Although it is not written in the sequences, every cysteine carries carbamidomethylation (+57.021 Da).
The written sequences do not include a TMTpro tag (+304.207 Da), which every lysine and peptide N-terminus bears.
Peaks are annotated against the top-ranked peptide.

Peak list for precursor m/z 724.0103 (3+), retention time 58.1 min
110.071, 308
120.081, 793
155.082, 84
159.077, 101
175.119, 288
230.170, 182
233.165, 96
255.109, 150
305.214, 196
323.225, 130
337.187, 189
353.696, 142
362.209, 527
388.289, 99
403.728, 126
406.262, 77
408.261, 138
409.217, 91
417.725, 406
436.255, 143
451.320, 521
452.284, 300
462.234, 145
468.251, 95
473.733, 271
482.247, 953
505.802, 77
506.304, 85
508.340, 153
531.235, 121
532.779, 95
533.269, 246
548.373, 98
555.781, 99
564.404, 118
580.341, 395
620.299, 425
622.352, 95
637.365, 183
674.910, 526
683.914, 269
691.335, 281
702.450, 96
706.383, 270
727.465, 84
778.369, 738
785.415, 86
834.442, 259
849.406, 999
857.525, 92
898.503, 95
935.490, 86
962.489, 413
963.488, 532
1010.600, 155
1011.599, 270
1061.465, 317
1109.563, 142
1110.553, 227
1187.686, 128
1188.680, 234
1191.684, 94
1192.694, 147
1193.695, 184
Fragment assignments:
175.119  y1 +R
462.234  y4 +SAE
533.269  y5 +A
620.299  y6 +S
691.335  y7 +A
778.369  y8 +S
849.406  y9 +A
962.489  y10 +L
1109.563  y11 +F
452.284  b1 +F
580.341  b2 +Q
637.365  b3 +G
1061.465  b6 +S[Phospho]QE
706.383  b4-H3PO4
834.442  b5-H3PO4
963.488  b6-H3PO4
1110.553  b7-H3PO4
159.077  internal AS
120.081  immonium F
305.214  cleaved tag
Best hit: FQGS[Phospho]QEFLASASASAER [0.99]
Chemical formula: C84[13C]7H142N23[15N]2O34P; Calculated mass: 2169.0064 Da; Error: +1.2 ppm; Intensity explained: 47%; Backbone bonds with an ion: 12 of 16; Source protein: Zinc finger CCCH-type antiviral protein 1 (ZC3HAV1, Q7Z2W4); Species: Homo sapiens; Specificity: one end was not made by the enzyme; Residues the ladder does not order: S4-E6, S14-E16

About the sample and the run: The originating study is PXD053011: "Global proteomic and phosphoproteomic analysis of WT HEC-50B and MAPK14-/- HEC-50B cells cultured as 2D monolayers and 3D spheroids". The material is from Homo sapiens. The study asks how 3D spheroid culture, which mimics malignant peritoneal effusion, changes the proteome and phosphoproteome of high grade endometrial carcinoma cells, and whether the kinase MAPK14 (p38a) is needed for these changes. Wild type and MAPK14 knockout HEC-50B cells were grown as 2D monolayers or 3D spheroids for 12 days in biological triplicate, then TMTpro 16plex labelled and pooled. These runs are the phosphopeptide-enriched fractions of the pooled plex. Recorded for this sample: strain: HEC-50B; material: cells; time: 12 days culture; extract: phosphopeptides (Fe-NTA enrichment); mixed conditions: wild type and MAPK14 knockout, 2D monolayer and 3D spheroid; fraction: 2. The digestion used trypsin. Acquisition: HCD on Orbitrap Exploris 480.